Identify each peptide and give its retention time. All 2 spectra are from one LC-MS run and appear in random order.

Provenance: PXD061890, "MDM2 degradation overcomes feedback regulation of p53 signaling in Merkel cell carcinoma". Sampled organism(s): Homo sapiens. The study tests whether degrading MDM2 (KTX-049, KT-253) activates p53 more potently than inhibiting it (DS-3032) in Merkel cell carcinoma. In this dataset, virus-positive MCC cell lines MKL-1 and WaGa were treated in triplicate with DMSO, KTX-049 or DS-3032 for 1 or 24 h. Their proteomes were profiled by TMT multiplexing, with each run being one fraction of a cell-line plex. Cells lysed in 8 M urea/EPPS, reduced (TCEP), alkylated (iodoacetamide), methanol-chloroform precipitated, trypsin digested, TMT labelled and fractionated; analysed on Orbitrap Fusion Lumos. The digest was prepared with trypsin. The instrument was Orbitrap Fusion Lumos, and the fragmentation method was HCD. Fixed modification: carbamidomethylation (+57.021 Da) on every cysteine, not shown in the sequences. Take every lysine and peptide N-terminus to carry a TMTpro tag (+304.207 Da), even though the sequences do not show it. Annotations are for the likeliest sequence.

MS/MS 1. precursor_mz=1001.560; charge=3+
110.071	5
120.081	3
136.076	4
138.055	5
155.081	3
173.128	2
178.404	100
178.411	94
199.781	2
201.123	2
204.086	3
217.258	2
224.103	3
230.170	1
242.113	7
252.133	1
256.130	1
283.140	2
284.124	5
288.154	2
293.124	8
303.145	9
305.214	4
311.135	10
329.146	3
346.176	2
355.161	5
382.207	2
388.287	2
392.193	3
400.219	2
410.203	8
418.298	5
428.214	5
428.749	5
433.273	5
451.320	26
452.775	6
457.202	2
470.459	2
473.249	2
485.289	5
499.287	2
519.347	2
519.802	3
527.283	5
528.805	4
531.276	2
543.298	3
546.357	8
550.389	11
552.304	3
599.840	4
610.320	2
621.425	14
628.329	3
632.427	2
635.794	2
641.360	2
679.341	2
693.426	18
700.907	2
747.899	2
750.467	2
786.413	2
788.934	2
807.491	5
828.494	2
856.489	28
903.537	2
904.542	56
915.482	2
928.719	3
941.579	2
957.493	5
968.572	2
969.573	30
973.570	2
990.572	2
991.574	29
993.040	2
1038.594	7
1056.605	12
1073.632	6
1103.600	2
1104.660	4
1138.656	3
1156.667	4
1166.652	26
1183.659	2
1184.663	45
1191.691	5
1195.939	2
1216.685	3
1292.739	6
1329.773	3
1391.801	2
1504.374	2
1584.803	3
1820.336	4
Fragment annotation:
m/z 120.081: immonium F
m/z 136.076: immonium Y
m/z 155.081: internal PG
m/z 173.128: internal IS-CO
m/z 201.123: internal IS
m/z 224.103: internal PGS-H2O
m/z 242.113: internal PGS
m/z 283.140: internal QPG
m/z 284.124: internal PGE
m/z 288.154: internal VTS
m/z 305.214: cleaved tag
m/z 329.146: internal PGSS
m/z 355.161: internal PGEA
m/z 428.214: internal PGSSV
m/z 433.273: b1
m/z 451.320: y1
m/z 452.775: y6^2
m/z 527.283: internal PGSSVV
m/z 546.357: b2
m/z 550.389: y2
m/z 621.425: y3
m/z 693.426: b3
m/z 750.467: y4
m/z 807.491: y5
m/z 828.494: a4
m/z 856.489: b4
m/z 904.542: y6
m/z 941.579: a5
m/z 969.573: b5
m/z 973.570: y7-H2O
m/z 991.574: y7
m/z 1038.594: b6-H2O
m/z 1056.605: b6
m/z 1104.660: y8
m/z 1156.667: a7
m/z 1166.652: b7-H2O
m/z 1184.663: b7
m/z 1191.691: y9
m/z 1292.739: y10
m/z 1391.801: y11
Candidate: QLFYISQPGSSVVTSLSPGEAVK
Est. probability: 99%
Recorded at 78.7 min

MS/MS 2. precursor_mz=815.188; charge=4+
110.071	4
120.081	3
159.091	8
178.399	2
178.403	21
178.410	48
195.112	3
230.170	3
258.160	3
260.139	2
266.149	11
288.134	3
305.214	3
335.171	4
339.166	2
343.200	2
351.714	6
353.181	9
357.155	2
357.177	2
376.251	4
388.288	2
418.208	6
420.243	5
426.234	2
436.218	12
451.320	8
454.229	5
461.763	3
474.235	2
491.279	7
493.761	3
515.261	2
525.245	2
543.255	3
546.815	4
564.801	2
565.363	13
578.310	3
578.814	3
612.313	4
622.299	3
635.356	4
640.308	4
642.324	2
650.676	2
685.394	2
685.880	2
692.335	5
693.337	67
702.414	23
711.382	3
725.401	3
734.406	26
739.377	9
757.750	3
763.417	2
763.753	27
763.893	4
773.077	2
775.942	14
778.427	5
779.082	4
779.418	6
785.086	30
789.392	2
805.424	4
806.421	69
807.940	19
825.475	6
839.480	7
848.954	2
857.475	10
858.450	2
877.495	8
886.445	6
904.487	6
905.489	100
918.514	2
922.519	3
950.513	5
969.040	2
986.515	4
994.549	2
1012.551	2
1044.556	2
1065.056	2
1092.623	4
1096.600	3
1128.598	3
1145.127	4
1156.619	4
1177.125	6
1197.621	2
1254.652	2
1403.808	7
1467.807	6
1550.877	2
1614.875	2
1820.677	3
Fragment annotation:
m/z 110.071: immonium H
m/z 120.081: immonium F
m/z 159.091: immonium W
m/z 195.112: internal PP
m/z 260.139: internal TW-CO
m/z 266.149: internal PPA
m/z 288.134: internal TW
m/z 305.214: cleaved tag
m/z 343.200: y3-NH3^2
m/z 351.714: y3^2
m/z 353.181: internal PPAS
m/z 357.177: internal PAST
m/z 376.251: b1
m/z 420.243: y4^2
m/z 451.320: y1
m/z 454.229: internal PPAST
m/z 461.763: y5-CH4SO^2
m/z 474.235: internal STWV
m/z 491.279: b2
m/z 493.761: y5^2
m/z 543.255: internal PASTW
m/z 546.815: y7-CH4SO^2
m/z 565.363: y2
m/z 578.310: b3
m/z 578.814: y7^2
m/z 635.356: y8^2
m/z 640.308: internal PPASTW
m/z 642.324: internal PASTWV
m/z 685.394: y3-NH3
m/z 685.880: y9^2
m/z 693.337: b4
m/z 725.401: y10-H2O^2
m/z 734.406: y10^2
m/z 775.942: y11-CH4SO^2
m/z 778.427: a5
m/z 785.086: y18^3
m/z 806.421: b5
m/z 807.940: y11^2
m/z 825.475: y12-CH4SO^2
m/z 839.480: y4
m/z 848.954: y12-NH3^2
m/z 857.475: y12^2
m/z 877.495: a6
m/z 905.489: b6
m/z 918.514: y13-CH4SO^2
m/z 922.519: y5-CH4SO
m/z 950.513: y13^2
m/z 986.515: y5
m/z 1012.551: y15-CH4SO^2
m/z 1044.556: y15^2
m/z 1092.623: y7-CH4SO
m/z 1096.600: y17-CH4SO^2
m/z 1128.598: y17^2
m/z 1145.127: y18-CH4SO^2
m/z 1156.619: y7
m/z 1177.125: y18^2
m/z 1403.808: y10-CH4SO
m/z 1467.807: y10
m/z 1550.877: y11-CH4SO
m/z 1614.875: y11
Candidate: ADSDIVPPASTWVFPTLGIM(+15.99)HHNK
Est. probability: 99%
Recorded at 74.6 min